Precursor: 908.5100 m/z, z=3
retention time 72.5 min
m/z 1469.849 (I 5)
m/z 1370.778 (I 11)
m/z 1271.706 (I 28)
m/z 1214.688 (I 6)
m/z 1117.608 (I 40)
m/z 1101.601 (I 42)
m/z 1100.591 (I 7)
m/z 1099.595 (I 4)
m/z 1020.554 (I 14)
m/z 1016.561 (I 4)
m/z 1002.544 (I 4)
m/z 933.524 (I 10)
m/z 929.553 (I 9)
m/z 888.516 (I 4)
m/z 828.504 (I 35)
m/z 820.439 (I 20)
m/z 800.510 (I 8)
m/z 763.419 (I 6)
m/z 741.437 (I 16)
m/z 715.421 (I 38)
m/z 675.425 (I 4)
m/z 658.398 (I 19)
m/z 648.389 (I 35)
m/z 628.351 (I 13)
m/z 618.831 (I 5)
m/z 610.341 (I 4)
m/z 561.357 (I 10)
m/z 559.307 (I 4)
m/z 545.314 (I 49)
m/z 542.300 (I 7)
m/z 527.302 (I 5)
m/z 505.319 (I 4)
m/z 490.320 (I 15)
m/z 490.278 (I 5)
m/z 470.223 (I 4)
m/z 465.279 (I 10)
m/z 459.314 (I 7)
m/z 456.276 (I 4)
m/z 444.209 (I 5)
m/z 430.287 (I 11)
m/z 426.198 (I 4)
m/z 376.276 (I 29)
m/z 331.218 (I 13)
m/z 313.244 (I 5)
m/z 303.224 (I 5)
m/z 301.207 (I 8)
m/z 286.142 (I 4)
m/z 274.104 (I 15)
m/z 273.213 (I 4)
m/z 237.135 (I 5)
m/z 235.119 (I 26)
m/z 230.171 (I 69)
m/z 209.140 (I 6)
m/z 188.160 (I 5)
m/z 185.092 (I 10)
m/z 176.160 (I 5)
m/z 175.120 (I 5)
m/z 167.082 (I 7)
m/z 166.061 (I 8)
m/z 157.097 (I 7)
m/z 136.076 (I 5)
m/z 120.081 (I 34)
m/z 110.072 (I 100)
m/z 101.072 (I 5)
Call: (+229.16)-TVDLGLTGDLGVVHPSLGDSANK(+229.16) - 99%
Monoisotopic mass: 2722.4907 Da
Share of listed intensity explained: 80%
Source protein: Complex I assembly factor ACAD9, mitochondrial (Acad9, Q8JZN5)
Protein positions: 482-504
Organism: Mus musculus
Peak labels: 110.072 [immonium H] | 230.171 [whole tag] | 545.314 [b3] | 1101.601 [b9] | 1117.608 [y9] | 715.421 [b5] | 828.504 [b6] | 648.389 [y4] | 376.276 [y1] | 1271.706 [b11] | 235.119 [int HP] | 820.439 [y6] | 658.398 [b4] | 490.320 [y2] | 274.104 [int TGD] | 1020.554 [y8] | 331.218 [b1] | 1370.778 [b12] | 430.287 [b2] | 185.092 [int PS] | 561.357 [y3] | 933.524 [y7] | 929.553 [b7] | 800.510 [a6] | 167.082 [int PS-H2O] | 157.097 [int GV] | 1214.688 [b10] | 763.419 [y5] | 209.140 [int VH-CO] | 527.302 [b3-H2O] | 303.224 [a1] | 618.831 [y10-H2O(2+)] | 237.135 [int VH] | 1469.849 [b13] | 1099.595 [y9-H2O] | 559.307 [y9(2+)] | 470.223 [int PSLGD] | 1002.544 [y8-H2O] | 286.142 [int DLG]

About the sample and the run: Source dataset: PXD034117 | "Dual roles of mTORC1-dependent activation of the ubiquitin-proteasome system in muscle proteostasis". The sample under study is from Mus musculus. Conditions of this sample: material: skeletal muscle. The proteins were cleaved with trypsin. MS instrument: Q Exactive HF.